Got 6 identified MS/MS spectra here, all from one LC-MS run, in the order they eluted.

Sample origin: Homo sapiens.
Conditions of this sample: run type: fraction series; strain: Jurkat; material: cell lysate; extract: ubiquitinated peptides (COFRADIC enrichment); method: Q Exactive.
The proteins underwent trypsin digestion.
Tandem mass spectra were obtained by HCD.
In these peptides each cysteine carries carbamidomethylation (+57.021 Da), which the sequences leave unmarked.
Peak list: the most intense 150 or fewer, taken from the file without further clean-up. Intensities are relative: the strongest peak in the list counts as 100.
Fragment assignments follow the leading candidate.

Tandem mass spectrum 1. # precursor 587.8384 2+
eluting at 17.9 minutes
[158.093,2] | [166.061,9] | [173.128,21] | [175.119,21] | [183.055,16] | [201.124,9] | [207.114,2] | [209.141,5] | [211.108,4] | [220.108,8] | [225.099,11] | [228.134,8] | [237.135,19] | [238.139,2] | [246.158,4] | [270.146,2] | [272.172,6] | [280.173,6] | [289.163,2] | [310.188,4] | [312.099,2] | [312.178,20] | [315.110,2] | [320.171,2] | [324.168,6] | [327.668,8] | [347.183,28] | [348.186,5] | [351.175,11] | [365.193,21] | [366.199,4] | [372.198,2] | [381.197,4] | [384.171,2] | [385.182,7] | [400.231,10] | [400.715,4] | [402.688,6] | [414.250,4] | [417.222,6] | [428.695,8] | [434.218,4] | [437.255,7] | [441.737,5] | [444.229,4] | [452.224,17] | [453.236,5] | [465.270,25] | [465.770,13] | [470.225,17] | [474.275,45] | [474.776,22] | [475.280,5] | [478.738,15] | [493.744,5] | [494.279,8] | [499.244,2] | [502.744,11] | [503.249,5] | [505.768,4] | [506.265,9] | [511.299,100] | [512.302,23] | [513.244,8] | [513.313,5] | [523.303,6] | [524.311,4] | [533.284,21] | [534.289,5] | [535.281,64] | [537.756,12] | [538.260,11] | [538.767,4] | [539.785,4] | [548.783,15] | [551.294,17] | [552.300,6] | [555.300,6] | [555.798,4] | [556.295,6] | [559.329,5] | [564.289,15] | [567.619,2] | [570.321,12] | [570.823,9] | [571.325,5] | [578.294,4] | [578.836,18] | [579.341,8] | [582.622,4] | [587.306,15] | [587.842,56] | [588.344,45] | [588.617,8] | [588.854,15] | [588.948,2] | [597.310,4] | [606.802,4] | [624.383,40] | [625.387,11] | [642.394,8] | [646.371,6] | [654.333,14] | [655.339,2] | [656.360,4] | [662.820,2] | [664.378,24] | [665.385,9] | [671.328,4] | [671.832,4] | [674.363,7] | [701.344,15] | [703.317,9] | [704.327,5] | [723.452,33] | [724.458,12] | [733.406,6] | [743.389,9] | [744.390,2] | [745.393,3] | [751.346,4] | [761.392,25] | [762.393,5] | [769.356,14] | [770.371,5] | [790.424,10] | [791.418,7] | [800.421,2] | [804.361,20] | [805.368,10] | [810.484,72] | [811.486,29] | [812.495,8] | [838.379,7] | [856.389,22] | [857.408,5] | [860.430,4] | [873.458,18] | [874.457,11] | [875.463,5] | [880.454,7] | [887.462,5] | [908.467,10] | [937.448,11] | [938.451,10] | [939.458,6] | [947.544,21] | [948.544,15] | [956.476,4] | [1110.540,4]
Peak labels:
175.119 y1 +R
246.158 y2 +A
414.250 y4 +PA
511.299 y5 +P
624.383 y6 +I
723.452 y7 +V
810.484 y8 +S
947.544 y9 +H
474.275 y9(2+)
228.134 b2 +[Acetyl]-GK
365.193 b3 +H
452.224 b4 +S
551.294 b5 +V
664.378 b6 +I
158.093 y1-NH3
211.108 b2-NH3
347.183 b3-H2O
434.218 b4-H2O
533.284 b5-H2O
646.371 b6-H2O
578.836 prec-H2O(2+)
587.842 prec(2+)
225.099 int(HS)
324.168 int(HSV)
348.186 b3-H2O M+1
366.199 b3 M+1
474.776 y9(2+) M+1
475.280 y9(2+) M+2
512.302 y5 M+1
534.289 b5-H2O M+1
552.300 b5 M+1
579.341 prec-H2O(2+) M+1
588.344 prec(2+) M+1
625.387 y6 M+1
665.385 b6 M+1
724.458 y7 M+1
811.486 y8 M+1
812.495 y8 M+2
948.544 y9 M+1
Call: [Acetyl]-GKHSVIPPAAR [98%]
Chemical formula: C52H87N17O14 | Calculated mass: 1173.6618 Da | Species: Homo sapiens | Neutral mass: 1173.662 Da | Residues whose order the peaks leave open: G1-K2, P8-A9

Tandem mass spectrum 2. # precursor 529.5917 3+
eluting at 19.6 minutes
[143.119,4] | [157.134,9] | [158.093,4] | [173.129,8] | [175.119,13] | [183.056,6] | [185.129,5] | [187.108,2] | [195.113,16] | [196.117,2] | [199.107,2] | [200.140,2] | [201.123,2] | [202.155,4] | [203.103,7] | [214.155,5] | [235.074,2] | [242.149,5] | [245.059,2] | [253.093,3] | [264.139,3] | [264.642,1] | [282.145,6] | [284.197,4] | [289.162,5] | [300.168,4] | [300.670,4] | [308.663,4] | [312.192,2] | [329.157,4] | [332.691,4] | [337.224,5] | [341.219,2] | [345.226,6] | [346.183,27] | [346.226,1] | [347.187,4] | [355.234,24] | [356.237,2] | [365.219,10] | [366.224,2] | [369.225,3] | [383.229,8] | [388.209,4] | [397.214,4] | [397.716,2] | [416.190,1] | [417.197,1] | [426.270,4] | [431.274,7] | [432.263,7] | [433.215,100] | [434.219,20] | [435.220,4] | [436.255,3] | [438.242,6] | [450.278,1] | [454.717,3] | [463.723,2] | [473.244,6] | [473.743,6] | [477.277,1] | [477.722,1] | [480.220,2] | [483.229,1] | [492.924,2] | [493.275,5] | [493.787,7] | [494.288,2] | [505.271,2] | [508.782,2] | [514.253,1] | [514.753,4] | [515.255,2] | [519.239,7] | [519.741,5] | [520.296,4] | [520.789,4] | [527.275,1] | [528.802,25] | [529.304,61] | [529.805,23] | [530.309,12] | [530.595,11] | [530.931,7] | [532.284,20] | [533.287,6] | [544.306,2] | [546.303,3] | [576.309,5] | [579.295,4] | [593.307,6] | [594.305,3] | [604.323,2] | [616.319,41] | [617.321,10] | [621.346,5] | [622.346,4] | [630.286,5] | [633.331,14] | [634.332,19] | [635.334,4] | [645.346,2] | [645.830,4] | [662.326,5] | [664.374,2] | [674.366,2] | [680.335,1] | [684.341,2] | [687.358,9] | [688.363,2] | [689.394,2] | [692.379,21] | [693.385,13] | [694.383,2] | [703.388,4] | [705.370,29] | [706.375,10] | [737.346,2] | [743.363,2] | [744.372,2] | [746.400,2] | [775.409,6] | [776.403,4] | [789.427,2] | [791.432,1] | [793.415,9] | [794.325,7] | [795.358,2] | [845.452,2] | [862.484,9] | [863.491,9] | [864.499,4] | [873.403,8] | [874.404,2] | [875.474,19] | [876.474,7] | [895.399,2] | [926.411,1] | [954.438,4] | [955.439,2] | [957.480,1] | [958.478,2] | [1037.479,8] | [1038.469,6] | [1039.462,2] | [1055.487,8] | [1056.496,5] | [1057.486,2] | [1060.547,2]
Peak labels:
175.119 y1 +R
289.162 y3 +GG
346.183 y4 +G
433.215 y5 +S
532.284 y6 +V
633.331 y7 +T
954.438 b8
477.722 b8(2+)
1055.487 b9 +T
158.093 y1-NH3
329.157 y4-NH3
416.190 y5-NH3
776.403 b7-H2O
1037.479 b9-H2O
1038.469 b9-NH3
347.187 y4 M+1
434.219 y5 M+1
435.220 y5 M+2
533.287 y6 M+1
955.439 b8 M+1
1056.496 b9 M+1
Call: [Carbamyl]-LGKHDVTCTVSGGGR [90%]
Chemical formula: C63H107N23O23S | Calculated mass: 1585.7631 Da | Species: Homo sapiens | Neutral mass: 1585.753 Da | Residues whose order the peaks leave open: L1-C8

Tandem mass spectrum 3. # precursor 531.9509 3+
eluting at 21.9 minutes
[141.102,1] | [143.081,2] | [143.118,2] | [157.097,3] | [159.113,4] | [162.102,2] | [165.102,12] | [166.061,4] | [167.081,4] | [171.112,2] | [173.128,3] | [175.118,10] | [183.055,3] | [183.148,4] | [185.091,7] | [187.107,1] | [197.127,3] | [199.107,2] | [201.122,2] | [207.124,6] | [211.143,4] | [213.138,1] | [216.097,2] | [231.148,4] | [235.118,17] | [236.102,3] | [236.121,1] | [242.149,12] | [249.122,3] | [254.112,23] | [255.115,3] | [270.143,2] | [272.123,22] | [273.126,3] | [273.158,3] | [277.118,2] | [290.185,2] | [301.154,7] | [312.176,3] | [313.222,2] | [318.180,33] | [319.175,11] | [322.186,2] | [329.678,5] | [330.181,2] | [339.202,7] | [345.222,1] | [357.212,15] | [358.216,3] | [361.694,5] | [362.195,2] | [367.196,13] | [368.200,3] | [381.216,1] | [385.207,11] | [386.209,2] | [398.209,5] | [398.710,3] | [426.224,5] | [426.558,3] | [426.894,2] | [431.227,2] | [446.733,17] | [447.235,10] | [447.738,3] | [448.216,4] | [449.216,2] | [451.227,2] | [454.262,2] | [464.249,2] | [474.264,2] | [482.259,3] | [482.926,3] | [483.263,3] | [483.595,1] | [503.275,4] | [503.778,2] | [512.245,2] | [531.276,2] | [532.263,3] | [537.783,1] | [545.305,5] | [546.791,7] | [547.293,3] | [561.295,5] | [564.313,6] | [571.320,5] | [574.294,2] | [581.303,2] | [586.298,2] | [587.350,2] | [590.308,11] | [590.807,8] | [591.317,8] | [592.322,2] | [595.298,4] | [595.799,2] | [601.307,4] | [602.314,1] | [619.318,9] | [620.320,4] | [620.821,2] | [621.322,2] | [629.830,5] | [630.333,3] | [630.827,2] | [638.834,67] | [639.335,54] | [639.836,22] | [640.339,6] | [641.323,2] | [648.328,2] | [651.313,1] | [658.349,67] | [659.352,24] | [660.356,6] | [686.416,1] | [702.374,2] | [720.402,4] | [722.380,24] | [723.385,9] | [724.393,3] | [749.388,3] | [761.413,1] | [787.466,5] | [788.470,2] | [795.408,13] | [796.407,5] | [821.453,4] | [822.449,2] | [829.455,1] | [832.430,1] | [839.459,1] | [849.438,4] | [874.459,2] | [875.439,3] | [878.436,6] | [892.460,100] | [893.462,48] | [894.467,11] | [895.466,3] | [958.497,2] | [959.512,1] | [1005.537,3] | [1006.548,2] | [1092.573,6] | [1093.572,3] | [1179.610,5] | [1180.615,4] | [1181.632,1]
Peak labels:
175.118 y1 +R
319.175 y3 +GS
448.216 y4 +E
561.295 y5 +L
658.349 y6 +P
329.678 y6(2+)
795.408 y7 +H
398.209 y7(2+)
892.460 y8 +P
446.733 y8(2+)
1005.537 y9 +L
503.275 y9(2+)
1092.573 y10 +S
546.791 y10(2+)
1179.610 y11 +S
590.308 y11(2+)
638.834 y12(2+) +P
426.224 y12(3+)
318.180 b2 +[Acetyl]-FK
702.374 b6
216.097 y4-NH3(2+)
641.323 y6-NH3
874.459 y8-H2O
875.439 y8-NH3
537.783 y10-H2O(2+)
581.303 y11-H2O(2+)
301.154 b2-NH3
629.830 b11-NH3(2+)
290.185 a2
157.097 int(PS-CO)
167.081 int(PS-H2O)
173.128 int(SL-CO)
183.148 int(LP-CO)
185.091 int(PS)
201.122 int(SL)
207.124 int(PH-CO)
211.143 int(LP)
235.118 int(PH)
254.112 int(PSS-H2O)
272.123 int(PSS)
385.207 int(PSSL)
482.259 int(PSSLP)
574.294 int(PHPLE)
619.318 int(PSSLPH)
236.121 int(PH) M+1
255.115 int(PSS-H2O) M+1
273.126 int(PSS) M+1
330.181 y6(2+) M+1
386.209 int(PSSL) M+1
398.710 y7(2+) M+1
426.558 y12(3+) M+1
426.894 y12(3+) M+2
447.235 y8(2+) M+1
447.738 y8(2+) M+2
449.216 y4 M+1
503.778 y9(2+) M+1
547.293 y10(2+) M+1
590.807 y11(2+) M+1
620.320 int(PSSLPH) M+1
621.322 int(PSSLPH) M+2
630.333 b11-NH3(2+) M+1
639.335 y12(2+) M+1
639.836 y12(2+) M+2
640.339 y12(2+) M+3
659.352 y6 M+1
660.356 y6 M+2
796.407 y7 M+1
893.462 y8 M+1
894.467 y8 M+2
895.466 y8 M+3
1006.548 y9 M+1
1093.572 y10 M+1
1180.615 y11 M+1
Call: [Acetyl]-FKPSSLPHPLEGSR [98%]
Chemical formula: C72H112N20O21 | Calculated mass: 1592.8311 Da | Species: Homo sapiens | Neutral mass: 1592.831 Da | Residues whose order the peaks leave open: F1-K2, G12-S13

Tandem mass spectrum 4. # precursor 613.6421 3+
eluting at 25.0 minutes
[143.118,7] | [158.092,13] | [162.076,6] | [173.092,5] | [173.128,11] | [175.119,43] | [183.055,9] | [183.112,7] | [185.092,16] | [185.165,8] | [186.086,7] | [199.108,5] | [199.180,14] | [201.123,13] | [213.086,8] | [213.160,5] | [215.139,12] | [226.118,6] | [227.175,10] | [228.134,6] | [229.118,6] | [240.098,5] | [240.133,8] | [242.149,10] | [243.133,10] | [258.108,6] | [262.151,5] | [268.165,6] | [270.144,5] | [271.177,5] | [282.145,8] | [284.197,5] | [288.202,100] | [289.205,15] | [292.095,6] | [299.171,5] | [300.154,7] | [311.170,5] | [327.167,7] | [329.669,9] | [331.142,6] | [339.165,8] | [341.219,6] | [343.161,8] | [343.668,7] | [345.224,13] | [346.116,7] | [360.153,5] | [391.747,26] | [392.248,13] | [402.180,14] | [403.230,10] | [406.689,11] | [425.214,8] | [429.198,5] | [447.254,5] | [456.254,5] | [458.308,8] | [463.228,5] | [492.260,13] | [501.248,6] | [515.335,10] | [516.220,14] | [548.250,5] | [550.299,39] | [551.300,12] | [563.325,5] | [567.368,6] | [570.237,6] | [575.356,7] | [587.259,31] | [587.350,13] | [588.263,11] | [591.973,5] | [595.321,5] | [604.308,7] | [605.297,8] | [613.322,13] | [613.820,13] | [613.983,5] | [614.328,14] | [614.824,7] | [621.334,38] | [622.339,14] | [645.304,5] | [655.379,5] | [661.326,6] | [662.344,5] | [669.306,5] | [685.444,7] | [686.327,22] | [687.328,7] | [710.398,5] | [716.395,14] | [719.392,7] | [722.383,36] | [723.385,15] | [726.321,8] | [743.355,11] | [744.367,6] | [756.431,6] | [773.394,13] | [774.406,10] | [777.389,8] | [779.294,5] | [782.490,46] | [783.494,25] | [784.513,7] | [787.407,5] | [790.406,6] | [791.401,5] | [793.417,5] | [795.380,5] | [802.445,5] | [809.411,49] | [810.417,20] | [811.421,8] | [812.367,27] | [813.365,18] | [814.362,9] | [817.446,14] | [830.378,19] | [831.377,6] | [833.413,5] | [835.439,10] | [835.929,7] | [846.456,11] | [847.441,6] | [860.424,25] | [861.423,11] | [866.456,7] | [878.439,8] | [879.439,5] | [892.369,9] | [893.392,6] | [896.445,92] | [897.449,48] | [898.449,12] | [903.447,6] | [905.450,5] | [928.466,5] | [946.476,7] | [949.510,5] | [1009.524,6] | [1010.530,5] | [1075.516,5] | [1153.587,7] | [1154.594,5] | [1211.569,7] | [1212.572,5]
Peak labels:
175.119 y1 +R
288.202 y2 +I
403.230 y3 +D
550.299 y4 +F
621.334 y5 +A
311.170 y5(2+)
722.383 y6 +T
809.411 y7 +S
896.445 y8 +S
1009.524 y9 +I
1153.587 y11 +GS
662.344 y13(2+) +AV
516.220 b4
587.259 b5 +A
686.327 b6 +V
343.668 b6(2+)
743.355 b7 +G
830.378 b8 +S
645.304 b13(2+)
158.092 y1-NH3
271.177 y2-NH3
604.308 y5-NH3
878.439 y8-H2O
833.413 y16-NH3(2+)
570.237 b5-NH3
669.306 b6-NH3
726.321 b7-NH3
812.367 b8-H2O
406.689 b8-H2O(2+)
463.228 b9-H2O(2+)
173.092 int(TA)
173.128 int(SI-CO)
183.112 int(SI-H2O)
201.123 int(SI)
228.134 int(AVG)
229.118 int(DI)
289.205 y2 M+1
551.300 y4 M+1
588.263 b5 M+1
622.339 y5 M+1
687.328 b6 M+1
723.385 y6 M+1
810.417 y7 M+1
811.421 y7 M+2
813.365 b8-H2O M+1
814.362 b8-H2O M+2
831.377 b8 M+1
879.439 y8-H2O M+1
897.449 y8 M+1
898.449 y8 M+2
1010.530 y9 M+1
1154.594 y11 M+1
Call: [Acetyl]-NACKAVGSISSTAFDIR [98%]
Chemical formula: C77H127N23O27S | Calculated mass: 1837.8992 Da | Species: Homo sapiens | Neutral mass: 1837.904 Da | Residues whose order the peaks leave open: N1-K4

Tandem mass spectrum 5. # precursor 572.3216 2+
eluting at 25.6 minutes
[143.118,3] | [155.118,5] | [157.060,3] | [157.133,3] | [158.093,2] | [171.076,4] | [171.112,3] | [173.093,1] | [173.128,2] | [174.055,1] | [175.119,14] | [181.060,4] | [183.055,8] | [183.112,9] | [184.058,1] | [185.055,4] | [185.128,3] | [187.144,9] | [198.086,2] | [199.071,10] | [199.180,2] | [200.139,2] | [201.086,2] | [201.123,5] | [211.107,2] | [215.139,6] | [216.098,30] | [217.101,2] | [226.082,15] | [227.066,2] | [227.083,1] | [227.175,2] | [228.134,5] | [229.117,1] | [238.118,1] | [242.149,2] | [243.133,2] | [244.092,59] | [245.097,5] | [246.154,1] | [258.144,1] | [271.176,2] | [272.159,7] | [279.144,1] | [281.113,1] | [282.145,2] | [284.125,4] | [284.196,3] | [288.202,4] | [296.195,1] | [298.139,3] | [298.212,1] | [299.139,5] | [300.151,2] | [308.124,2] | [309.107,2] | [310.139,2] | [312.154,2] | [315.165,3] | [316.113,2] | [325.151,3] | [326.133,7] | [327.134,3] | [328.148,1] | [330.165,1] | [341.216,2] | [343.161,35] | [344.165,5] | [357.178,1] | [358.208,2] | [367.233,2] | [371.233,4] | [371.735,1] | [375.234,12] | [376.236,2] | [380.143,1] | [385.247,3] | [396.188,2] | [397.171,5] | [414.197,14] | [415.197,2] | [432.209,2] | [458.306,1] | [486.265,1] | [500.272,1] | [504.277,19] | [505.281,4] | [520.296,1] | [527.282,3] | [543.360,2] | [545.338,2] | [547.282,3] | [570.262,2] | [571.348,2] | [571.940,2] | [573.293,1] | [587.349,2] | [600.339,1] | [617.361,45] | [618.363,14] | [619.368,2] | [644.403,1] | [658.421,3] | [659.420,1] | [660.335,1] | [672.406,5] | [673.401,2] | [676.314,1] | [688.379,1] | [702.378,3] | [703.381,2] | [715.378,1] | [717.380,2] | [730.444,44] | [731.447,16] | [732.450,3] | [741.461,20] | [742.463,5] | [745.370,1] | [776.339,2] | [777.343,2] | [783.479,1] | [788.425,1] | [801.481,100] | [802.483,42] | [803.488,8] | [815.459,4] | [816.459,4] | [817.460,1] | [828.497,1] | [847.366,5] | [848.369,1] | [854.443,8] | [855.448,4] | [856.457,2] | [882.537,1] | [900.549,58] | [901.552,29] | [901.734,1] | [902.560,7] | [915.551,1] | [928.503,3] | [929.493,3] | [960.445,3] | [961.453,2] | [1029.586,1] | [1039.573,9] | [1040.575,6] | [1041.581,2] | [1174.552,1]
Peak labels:
175.119 y1 +R
288.202 y2 +L
375.234 y3 +S
504.277 y4 +Q[Deamidated]
617.361 y5 +L
730.444 y6 +I
801.481 y7 +A
900.549 y8 +V
1029.586 y9 +E
244.092 b2 +NE
343.161 b3 +V
414.197 b4 +A
527.282 b5 +I
158.093 y1-NH3
271.176 y2-NH3
358.208 y3-NH3
486.265 y4-H2O
600.339 y5-NH3
882.537 y8-H2O
226.082 b2-H2O
227.066 b2-NH3
325.151 b3-H2O
326.133 b3-NH3
396.188 b4-H2O
397.171 b4-NH3
216.098 a2
315.165 a3
143.118 int(VA-CO)
157.133 int(AI-CO)
171.112 int(VA)
173.128 int(SL-CO)
183.112 int(SL-H2O)
185.128 int(AI)
199.180 int(IL-CO)
201.123 int(SL)
211.107 int(EV-H2O)
215.139 int(LQ[Deamidated]-CO)
227.175 int(IL)
229.117 int(EV)
243.133 int(LQ[Deamidated])
284.196 int(VAI)
298.212 int(AIL)
312.154 int(LQ[Deamidated]S-H2O)
330.165 int(LQ[Deamidated]S)
217.101 a2 M+1
227.083 b2-H2O M+1
245.097 b2 M+1
327.134 b3-NH3 M+1
344.165 b3 M+1
376.236 y3 M+1
415.197 b4 M+1
505.281 y4 M+1
618.363 y5 M+1
619.368 y5 M+2
731.447 y6 M+1
732.450 y6 M+2
802.483 y7 M+1
803.488 y7 M+2
901.552 y8 M+1
902.560 y8 M+2
Call: NEVAILQ[Deamidated]SLR [99%]
Chemical formula: C49H86N14O17 | Calculated mass: 1142.6295 Da | Species: Homo sapiens | Neutral mass: 1142.629 Da | Residues whose order the peaks leave open: none

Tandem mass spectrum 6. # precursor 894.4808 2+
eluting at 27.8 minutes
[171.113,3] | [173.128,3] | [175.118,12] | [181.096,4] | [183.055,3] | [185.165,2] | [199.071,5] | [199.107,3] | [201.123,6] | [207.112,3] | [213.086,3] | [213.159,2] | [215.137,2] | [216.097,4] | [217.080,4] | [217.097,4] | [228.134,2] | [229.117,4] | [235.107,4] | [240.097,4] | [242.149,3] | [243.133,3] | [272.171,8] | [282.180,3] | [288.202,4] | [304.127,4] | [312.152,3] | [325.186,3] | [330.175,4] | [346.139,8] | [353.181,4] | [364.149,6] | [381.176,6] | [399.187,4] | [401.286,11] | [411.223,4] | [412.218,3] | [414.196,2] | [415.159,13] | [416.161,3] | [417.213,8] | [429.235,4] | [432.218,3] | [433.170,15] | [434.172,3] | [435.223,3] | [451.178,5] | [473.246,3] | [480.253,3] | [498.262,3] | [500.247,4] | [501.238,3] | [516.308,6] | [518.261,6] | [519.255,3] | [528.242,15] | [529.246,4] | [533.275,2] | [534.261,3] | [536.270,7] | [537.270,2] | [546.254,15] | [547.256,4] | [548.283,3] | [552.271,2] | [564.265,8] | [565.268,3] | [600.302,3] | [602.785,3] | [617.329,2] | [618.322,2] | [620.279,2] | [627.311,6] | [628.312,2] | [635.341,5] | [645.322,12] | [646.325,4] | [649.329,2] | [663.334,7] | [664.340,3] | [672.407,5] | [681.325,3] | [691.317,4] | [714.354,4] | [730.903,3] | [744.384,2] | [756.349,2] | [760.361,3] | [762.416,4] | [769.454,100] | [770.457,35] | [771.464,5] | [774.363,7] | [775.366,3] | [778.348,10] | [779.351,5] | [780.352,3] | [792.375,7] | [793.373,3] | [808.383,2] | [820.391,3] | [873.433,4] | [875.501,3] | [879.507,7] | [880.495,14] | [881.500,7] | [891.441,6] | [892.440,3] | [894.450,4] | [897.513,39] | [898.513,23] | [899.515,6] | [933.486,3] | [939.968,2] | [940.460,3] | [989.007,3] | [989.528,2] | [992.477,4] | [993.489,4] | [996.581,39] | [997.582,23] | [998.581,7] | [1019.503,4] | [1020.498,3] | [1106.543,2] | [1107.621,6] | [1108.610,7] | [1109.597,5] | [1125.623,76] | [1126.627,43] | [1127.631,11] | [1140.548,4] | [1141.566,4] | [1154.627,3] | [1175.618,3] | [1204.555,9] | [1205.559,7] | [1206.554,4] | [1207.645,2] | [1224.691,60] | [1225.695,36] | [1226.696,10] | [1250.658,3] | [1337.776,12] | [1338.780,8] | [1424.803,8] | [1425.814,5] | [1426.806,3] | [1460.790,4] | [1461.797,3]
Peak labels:
175.118 y1 +R
288.202 y2 +I
401.286 y3 +I
516.308 y4 +D
672.407 y6 +GV
769.454 y7 +P
897.513 y8 +Q
996.581 y9 +V
1125.623 y10 +Q[Deamidated]
1224.691 y11 +V
1337.776 y12 +L
1424.803 y13 +S
217.080 b2 +ES
364.149 b3 +F
451.178 b4 +S
564.265 b5 +L
663.334 b6 +V
792.375 b7 +Q[Deamidated]
891.441 b8 +V
1019.503 b9 +Q
879.507 y8-H2O
880.495 y8-NH3
1107.621 y10-H2O
199.071 b2-H2O
346.139 b3-H2O
433.170 b4-H2O
546.254 b5-H2O
645.322 b6-H2O
774.363 b7-H2O
873.433 b8-H2O
536.270 a5
635.341 a6
173.128 int(SL-CO)
185.165 int(LV-CO)
201.123 int(SL)
207.112 int(SF-CO)
213.159 int(LV)
217.097 int(SF-H2O)
228.134 int(VQ)
229.117 int(VQ[Deamidated])
235.107 int(SF)
325.186 int(VQP)
429.235 int(SLVQ[Deamidated])
435.223 int(SFSL)
434.172 b4-H2O M+1
537.270 a5 M+1
547.256 b5-H2O M+1
565.268 b5 M+1
646.325 b6-H2O M+1
664.340 b6 M+1
770.457 y7 M+1
771.464 y7 M+2
775.366 b7-H2O M+1
793.373 b7 M+1
881.500 y8-NH3 M+1
892.440 b8 M+1
898.513 y8 M+1
899.515 y8 M+2
997.582 y9 M+1
998.581 y9 M+2
1020.498 b9 M+1
1126.627 y10 M+1
1127.631 y10 M+2
1225.695 y11 M+1
1226.696 y11 M+2
1338.780 y12 M+1
1425.814 y13 M+1
1426.806 y13 M+2
Call: ESFSLVQ[Deamidated]VQPGVDIIR [99%]
Chemical formula: C80H130N20O26 | Calculated mass: 1786.9465 Da | Species: Homo sapiens | Neutral mass: 1786.947 Da | Residues whose order the peaks leave open: E1-S2, G11-V12